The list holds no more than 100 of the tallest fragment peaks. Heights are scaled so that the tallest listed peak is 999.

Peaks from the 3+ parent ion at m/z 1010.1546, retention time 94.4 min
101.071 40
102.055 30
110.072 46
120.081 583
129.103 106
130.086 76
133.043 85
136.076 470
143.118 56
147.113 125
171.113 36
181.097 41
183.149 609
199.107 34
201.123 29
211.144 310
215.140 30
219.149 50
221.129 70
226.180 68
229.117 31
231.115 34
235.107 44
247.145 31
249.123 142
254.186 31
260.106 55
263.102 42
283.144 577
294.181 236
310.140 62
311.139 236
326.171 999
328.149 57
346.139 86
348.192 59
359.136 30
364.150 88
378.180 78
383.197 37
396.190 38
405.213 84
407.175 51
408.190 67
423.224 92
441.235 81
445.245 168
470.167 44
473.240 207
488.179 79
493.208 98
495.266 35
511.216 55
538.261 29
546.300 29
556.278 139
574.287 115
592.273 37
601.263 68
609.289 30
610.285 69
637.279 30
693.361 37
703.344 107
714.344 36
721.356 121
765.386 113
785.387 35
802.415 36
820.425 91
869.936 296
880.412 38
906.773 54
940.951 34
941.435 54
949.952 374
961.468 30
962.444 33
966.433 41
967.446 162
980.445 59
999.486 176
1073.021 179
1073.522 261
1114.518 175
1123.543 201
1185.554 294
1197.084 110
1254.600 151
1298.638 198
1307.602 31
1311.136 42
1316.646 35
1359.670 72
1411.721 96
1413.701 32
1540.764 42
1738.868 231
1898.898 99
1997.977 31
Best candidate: FYPLDFTFVC(+57.02)PTEIIAFSDRADEFK (almost certain)
Chemical formula: C143H202N30O41S
Share of listed intensity explained: 86%
Bonds covered: 21 of 24
Protein: Peroxiredoxin-1 (Prdx1, P35700)
Location: 43-67
Protein's organism: Mus musculus
Peptide ends: one end was not made by the enzyme
Residues the ladder does not order: F1-Y2, P11-T12, A21-D22
Annotation: [(102.055, "immonium E"), (120.081, "immonium F"), (129.103, "y1-H2O"), (130.086, "y1-NH3"), (133.043, "immonium C(cam)"), (136.076, "immonium Y"), (147.113, "y1"), (171.113, "internal PT-CO"), (181.097, "internal PT-H2O"), (183.149, "internal PL-CO"), (199.107, "internal PT"), (201.123, "internal LD-CO"), (211.144, "internal PL"), (219.149, "internal FV-CO"), (221.129, "internal FT-CO"), (229.117, "internal LD"), (231.115, "internal FT-H2O"), (235.107, "internal FS"), (247.145, "internal FV"), (249.123, "internal FT"), (260.106, "internal VC(+57.02)"), (263.102, "internal DF"), (283.144, "a2"), (294.181, "y2"), (310.140, "internal PTE-H2O"), (311.139, "b2"), (326.171, "internal PLD"), (328.149, "internal PTE"), (346.139, "internal DFT-H2O"), (348.192, "internal TFV"), (359.136, "internal C(+57.02)PT"), (364.150, "internal DFT"), (378.180, "internal FTF-H2O"), (383.197, "y6^2+"), (396.190, "internal FTF"), (405.213, "y3-H2O"), (407.175, "internal FVC(+57.02)"), (408.190, "b3"), (423.224, "y3"), (441.235, "internal PTEI"), (473.240, "internal PLDF"), (488.179, "internal C(+57.02)PTE"), (511.216, "internal DFTF"), (574.287, "internal PLDFT"), (609.289, "y5"), (721.356, "internal PLDFTF"), (765.386, "y6"), (869.936, "y15^2+"), (880.412, "y7"), (906.773, "y23^3+"), (940.951, "y16-H2O^2+"), (941.435, "y16-NH3^2+"), (949.952, "y16^2+"), (967.446, "y8"), (999.486, "y17^2+"), (1073.021, "y18^2+"), (1073.522, "y18^2+ 13C"), (1114.518, "y9"), (1123.543, "y19^2+"), (1185.554, "y10"), (1197.084, "y20^2+"), (1254.600, "y21^2+"), (1298.638, "y11"), (1311.136, "y22^2+"), (1359.670, "y23^2+"), (1411.721, "y12"), (1540.764, "y13"), (1738.868, "y15"), (1898.898, "y16"), (1997.977, "y17")]

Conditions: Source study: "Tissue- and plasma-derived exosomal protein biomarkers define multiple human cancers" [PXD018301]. Species listed for the study: Homo sapiens and Mus musculus. Peptides were produced with trypsin as the protease. Fragmentation | HCD.